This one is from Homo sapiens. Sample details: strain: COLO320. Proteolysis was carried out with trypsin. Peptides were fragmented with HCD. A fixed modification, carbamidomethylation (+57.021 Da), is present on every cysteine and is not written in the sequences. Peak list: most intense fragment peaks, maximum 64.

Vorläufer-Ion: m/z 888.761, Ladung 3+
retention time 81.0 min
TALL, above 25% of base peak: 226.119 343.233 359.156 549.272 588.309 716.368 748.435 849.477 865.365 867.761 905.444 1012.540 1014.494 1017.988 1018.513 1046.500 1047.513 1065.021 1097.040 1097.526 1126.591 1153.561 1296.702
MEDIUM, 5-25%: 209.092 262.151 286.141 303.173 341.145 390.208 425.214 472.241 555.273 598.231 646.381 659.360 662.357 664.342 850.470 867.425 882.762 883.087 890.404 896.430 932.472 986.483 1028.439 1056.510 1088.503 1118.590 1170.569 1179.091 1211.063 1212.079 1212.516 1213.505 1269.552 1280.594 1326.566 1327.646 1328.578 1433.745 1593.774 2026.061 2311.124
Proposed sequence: DKDLTGPM(ox)NENHGLNYTPLLYSR
How sure: 0.99
Mods: oxidation on M8 | Formula: C115H178N32O39S | Calculated monoisotopic mass: 2663.2650 Da | Explained intensity: 49% | Cleavages seen: 13 of 22 | Protein: AT-rich interactive domain-containing protein 5B (ARID5B, Q14865) | Neutral mass: 2663.261 Da | Residues whose order the peaks leave open: D1-K2, P7-N11, G13-L14, P18-L20, S22-R23
Explained peaks: 748.435 -> y6 | 1296.702 -> y11 | 1046.500 -> y18(2+) | 1097.040 -> y19(2+) | 1126.591 -> y9 | 1014.494 -> y18-64(2+) | 1012.540 -> y8 | 359.156 -> b3 | 849.477 -> y7 | 226.119 -> b2-18 | 1065.021 -> y19-64(2+) | 1017.988 -> y17(2+) | 1153.561 -> y20(2+) | 341.145 -> b3-18 | 883.087 -> prec-17(3+) | 472.241 -> b4 | 1433.745 -> y12 | 425.214 -> y3 | 882.762 -> prec-18(3+) | 1213.505 -> b11-18 | 1211.063 -> y21(2+) | 555.273 -> b5-18 | 262.151 -> y2 | 1088.503 -> y19-17(2+) | 867.425 -> prec-64(3+)